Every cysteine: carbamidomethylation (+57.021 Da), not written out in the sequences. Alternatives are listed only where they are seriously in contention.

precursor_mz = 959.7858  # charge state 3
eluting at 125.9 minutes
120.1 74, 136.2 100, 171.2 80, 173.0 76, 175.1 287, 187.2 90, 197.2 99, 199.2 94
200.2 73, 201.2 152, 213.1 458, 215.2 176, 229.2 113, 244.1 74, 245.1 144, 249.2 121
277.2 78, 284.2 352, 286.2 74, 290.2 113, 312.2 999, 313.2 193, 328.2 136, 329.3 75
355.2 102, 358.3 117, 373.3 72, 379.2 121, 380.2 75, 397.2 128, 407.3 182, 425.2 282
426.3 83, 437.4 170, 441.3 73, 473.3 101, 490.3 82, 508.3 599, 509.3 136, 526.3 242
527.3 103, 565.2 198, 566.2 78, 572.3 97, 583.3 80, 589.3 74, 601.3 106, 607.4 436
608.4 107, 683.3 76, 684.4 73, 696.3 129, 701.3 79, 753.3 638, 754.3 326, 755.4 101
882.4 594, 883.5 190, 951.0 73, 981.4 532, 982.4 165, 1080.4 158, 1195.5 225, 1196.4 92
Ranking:
#1 (+26)-EGVITVEEGSGLENELDVVEGMQFDR [90%]
Calculated monoisotopic mass: 2876.3386 Da; Precursor error: -1.0 ppm; Intensity explained: 63%; Bonds covered: 13 of 25; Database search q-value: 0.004; Measured neutral mass: 2876.336 Da; Residues the ladder does not order: E1-G2, V6-L16, Q23-F24
Peak labels: y1 175.1; y2 290.2; y4 565.2; y5 696.3; y6 753.3; y7 882.4; y8 981.4; y9 1080.4; y10 1195.5; b2 213.1; b3 312.2; b4 425.2; b5 526.3; b5-H2O 508.3; b6-H2O 607.4; a3 284.2; a4 397.2; F immonium 120.1; b4 iso1 426.3; b5-H2O iso1 509.3; b5 iso1 527.3; y4 iso1 566.2; b6-H2O iso1 608.4; y8 iso1 982.4; y10 iso1 1196.4

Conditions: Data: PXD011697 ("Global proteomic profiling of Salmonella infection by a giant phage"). Experimental condition: organism: Salmonella enterica serovar Typhimurium; material: cells; medium: M9CA medium with glucose. Proteins were proteolysed with trypsin. MS instrument: Orbitrap Fusion Lumos. Expect fragment mass errors of up to 0.5 m/z.